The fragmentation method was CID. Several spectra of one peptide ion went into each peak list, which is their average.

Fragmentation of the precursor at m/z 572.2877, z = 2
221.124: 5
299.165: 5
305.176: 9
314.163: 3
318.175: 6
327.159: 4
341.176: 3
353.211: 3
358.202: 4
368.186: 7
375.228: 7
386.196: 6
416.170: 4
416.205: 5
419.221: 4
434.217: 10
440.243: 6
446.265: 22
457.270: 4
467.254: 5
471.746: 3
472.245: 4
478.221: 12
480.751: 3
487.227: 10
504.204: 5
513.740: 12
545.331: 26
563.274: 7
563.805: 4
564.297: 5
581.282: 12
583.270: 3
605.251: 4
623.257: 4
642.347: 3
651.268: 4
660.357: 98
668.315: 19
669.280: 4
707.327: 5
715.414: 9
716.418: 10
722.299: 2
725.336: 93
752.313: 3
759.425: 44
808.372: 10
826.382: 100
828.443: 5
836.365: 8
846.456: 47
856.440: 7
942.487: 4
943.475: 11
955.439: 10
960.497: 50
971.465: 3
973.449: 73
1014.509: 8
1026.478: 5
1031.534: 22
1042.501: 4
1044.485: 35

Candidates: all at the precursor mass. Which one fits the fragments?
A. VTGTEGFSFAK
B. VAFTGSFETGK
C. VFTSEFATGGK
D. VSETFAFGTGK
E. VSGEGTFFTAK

B
A count of matched b and y ions gives 3 for A, 12 for B, 1 for C, 3 for D and 2 for E.

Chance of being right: 99%
Annotated peaks: 305.176 y3 +TGK, 434.217 y4 +E, 581.282 y5 +F, 668.315 y6 +S, 725.336 y7 +G, 826.382 y8 +T, 973.449 y9 +F, 487.227 y9 2+, 1044.485 y10 +A, 318.175 b3 +VAF, 419.221 b4 +T, 563.274 b6 +GS, 416.205 y4-H2O, 707.327 y7-H2O, 808.372 y8-H2O, 955.439 y9-H2O, 478.221 y9-H2O 2+, 1026.478 y10-H2O, 513.740 y10-H2O 2+